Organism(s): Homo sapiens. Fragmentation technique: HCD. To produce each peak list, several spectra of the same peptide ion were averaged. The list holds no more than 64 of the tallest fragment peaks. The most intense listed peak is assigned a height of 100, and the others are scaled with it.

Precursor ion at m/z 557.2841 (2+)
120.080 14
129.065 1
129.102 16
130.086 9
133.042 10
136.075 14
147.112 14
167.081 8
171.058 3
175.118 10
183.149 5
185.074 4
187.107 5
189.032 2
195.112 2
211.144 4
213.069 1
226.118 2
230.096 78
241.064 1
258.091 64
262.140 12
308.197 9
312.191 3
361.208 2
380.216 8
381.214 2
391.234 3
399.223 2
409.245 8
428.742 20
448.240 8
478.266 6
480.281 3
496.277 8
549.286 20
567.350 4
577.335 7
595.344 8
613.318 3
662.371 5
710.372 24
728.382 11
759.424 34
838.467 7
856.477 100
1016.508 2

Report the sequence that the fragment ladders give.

The precursor, m/z 557.2841 with charge state 2+, has neutral mass 1112.554 Da.

For the y series, read from the C-terminus and start from water plus a proton (19.018):
y1 147.112: +128.094 = K
y2 262.140: +115.028 = D
y3 361.208: +99.068 = V
y4 448.240: +87.032 = S
y5 549.286: +101.046 = T
y6 662.371: +113.085 = L/I
y7 759.424: +97.053 = P
y8 856.477: +97.053 = P
y 1016.508: +160.031 = a gap that may be C + G (this step gives no order)
From the last y ion up to MH+: 97.05 = P

These steps get as far as P{160.031}PPLTSVDK, leaving the gaps open. L stands for leucine or isoleucine, which have the same mass.

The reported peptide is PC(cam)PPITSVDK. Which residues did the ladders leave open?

- C(cam): calculated 160.031, observed 160.031
The whole peptide comes to 1112.554 Da, against 1112.554 measured.

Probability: 99%
Fragment assignments:
- 129.102: y1-H2O
- 130.086: y1-NH3
- 133.042: immonium C(cam)
- 147.112: y1
- 183.149: internal PI-CO
- 187.107: internal SV
- 195.112: internal PP
- 211.144: internal PI
- 230.096: a2
- 258.091: b2
- 262.140: y2
- 308.197: internal PPI
- 312.191: internal PIT
- 361.208: y3
- 380.216: y7 2+
- 399.223: internal PITS
- 409.245: internal PPIT
- 428.742: y8 2+
- 448.240: y4
- 496.277: internal PPITS
- 549.286: y5
- 595.344: internal PPITSV
- 613.318: internal PITSVD
- 662.371: y6
- 759.424: y7
- 838.467: y8-H2O
- 856.477: y8
- 1016.508: y9